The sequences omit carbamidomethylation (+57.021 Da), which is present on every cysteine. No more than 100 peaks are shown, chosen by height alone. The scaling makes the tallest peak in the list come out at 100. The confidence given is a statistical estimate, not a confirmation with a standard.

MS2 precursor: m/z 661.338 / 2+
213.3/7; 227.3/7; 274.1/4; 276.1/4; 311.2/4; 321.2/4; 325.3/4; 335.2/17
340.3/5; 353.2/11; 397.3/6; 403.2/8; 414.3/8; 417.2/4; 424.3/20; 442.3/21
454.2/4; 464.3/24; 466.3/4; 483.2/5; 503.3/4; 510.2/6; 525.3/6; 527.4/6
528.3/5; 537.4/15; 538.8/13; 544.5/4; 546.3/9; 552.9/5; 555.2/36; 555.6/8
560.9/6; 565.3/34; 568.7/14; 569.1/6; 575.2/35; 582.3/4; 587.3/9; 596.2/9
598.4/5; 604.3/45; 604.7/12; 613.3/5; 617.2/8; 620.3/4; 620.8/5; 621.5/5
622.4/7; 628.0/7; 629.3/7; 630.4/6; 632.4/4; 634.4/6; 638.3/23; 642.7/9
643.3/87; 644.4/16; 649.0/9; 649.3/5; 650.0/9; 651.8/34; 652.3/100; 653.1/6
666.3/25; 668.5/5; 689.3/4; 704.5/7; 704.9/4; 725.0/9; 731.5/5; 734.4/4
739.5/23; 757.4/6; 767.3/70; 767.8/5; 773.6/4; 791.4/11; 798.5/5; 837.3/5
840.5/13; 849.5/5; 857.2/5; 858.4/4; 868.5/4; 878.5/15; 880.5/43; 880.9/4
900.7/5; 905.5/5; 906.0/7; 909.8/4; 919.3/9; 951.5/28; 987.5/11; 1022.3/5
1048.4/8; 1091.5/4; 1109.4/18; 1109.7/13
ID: VLSAALTTTECR (0.99)
Chemical formula: C54H96N16O20S | Monoisotopic mass: 1320.6708 Da | Measured neutral mass: 1320.661 Da | Order not shown by the fragments: V1-L2, S3-A4, C11-R12
Peak identities: 335.2 [y(2)]; 464.3 [y(3)]; 565.3 [y(4)]; 666.3 [y(5)]; 767.3 [y(6)]; 880.5 [y(7)]; 951.5 [y(8)]; 213.3 [b(2)]; 442.3 [b(5)]; 757.4 [b(8)]; 987.5 [b(10)]; 649.3 [y(5)-NH3]; 1091.5 [y(10)-H2O]; 546.3 [y(10)-H2O 2+]; 353.2 [b(4)-H2O]; 424.3 [b(5)-H2O]; 537.4 [b(6)-H2O]; 638.3 [b(7)-H2O]; 739.5 [b(8)-H2O]; 840.5 [b(9)-H2O]; 414.3 [a(5)]; 527.4 [a(6)]; 555.2 [y(10) 2+ or b(6)]; 652.3 [precursor-H2O 2+]

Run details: In terms of species, the sample is from Prymnesium parvum. Digestion protease: trypsin. Setup: Orbitrap Fusion, CID. MS2 resolution: low (0.5 m/z tolerance).